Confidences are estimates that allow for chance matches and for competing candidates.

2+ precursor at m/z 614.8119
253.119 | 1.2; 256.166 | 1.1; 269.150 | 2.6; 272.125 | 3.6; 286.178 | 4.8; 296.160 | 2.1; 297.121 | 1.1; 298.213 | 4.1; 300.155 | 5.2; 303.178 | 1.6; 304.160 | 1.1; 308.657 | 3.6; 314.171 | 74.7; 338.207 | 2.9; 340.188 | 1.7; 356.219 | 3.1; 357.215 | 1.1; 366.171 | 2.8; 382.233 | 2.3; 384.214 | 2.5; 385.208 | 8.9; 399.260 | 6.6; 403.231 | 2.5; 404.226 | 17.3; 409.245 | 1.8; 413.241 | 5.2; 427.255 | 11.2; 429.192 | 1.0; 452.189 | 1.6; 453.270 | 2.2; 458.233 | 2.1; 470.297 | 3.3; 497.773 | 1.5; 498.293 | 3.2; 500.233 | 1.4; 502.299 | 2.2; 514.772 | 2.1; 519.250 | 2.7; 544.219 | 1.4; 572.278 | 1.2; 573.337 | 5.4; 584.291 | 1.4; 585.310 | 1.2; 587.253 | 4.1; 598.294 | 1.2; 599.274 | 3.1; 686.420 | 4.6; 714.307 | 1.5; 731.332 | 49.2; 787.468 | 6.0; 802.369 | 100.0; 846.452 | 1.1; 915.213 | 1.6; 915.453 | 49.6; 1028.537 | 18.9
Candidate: AELLADPDTQR, probability 99%
Precursor error: -0.2 ppm; Matched intensity: 85%; Bond coverage: 8 of 10; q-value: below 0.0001; From protein: Uncharacterized protein (MXAN_4833, Q1D2X9); Position in protein: 17-27; Species: Myxococcus xanthus; Neutral mass: 1227.609 Da; Residues the ladder does not order: A1-E2, Q10-R11
Fragment ions: a3 (286.178); b3-H2O (296.160); internal LLA (298.213); internal LAD (300.155); y2 (303.178); y5^2 (308.657); b3 (314.171); internal ELL-H2O (338.207); internal ELL (356.219); y6^2 (366.171); a4 (399.260); y3 (404.226); b4-H2O (409.245); internal LLAD (413.241); b4 (427.255); y8^2 (458.233); a5 (470.297); b5 (498.293); y9^2 (514.772); y4 (519.250); y5-H2O (598.294); y5-NH3 (599.274); y6-NH3 (714.307); y6 (731.332); y7 (802.369); y8 (915.453); y9 (1028.537)

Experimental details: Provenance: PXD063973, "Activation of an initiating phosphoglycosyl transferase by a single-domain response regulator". organism=Myxococcus xanthus DK 1622. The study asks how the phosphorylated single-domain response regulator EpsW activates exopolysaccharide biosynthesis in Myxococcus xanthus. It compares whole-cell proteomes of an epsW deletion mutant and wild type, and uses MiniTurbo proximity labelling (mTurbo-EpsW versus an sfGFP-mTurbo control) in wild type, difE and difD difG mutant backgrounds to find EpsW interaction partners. Experimental condition: strain: DK1622 background; material: cells. The digestion used trypsin. Fragmentation was carried out by HCD, with Orbitrap Exploris 480 as the instrument.